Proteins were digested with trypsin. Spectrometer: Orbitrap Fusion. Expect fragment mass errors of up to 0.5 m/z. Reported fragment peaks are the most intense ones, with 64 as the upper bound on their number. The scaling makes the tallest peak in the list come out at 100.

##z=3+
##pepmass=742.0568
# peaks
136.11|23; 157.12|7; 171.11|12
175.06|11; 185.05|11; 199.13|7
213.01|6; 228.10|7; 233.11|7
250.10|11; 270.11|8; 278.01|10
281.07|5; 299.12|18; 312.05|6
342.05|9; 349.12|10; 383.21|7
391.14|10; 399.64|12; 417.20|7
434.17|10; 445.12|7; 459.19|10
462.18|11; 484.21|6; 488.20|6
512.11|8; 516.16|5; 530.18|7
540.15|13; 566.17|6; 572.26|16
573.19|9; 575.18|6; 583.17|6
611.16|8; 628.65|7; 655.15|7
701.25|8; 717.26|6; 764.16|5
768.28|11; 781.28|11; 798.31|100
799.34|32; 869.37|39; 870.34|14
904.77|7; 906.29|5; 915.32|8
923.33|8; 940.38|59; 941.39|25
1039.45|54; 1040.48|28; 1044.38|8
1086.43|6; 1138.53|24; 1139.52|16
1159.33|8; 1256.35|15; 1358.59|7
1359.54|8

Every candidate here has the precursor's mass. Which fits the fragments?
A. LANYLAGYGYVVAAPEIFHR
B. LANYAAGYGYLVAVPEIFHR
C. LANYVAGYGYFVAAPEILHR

A = LANYLAGYGYVVAAPEIFHR.

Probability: 99%
Interpreted peaks:
136.11 → immonium Y
175.06 → y_1
185.05 → b_2
281.07 → b_3-H2O
299.12 → b_3
312.05 → y_2
399.64 → y_6²⁺
445.12 → b_4-NH3
459.19 → y_3
462.18 → b_4
572.26 → y_4
575.18 → b_5
701.25 → y_5
798.31 → y_6
799.34 → y_6+i
869.37 → y_7
870.34 → y_7+i
906.29 → b_9-NH3
923.33 → b_9
940.38 → y_8
941.39 → y_8+i
1039.45 → y_9
1040.48 → y_9+i
1086.43 → b_10
1138.53 → y_10
1139.52 → y_10+i
1358.59 → y_12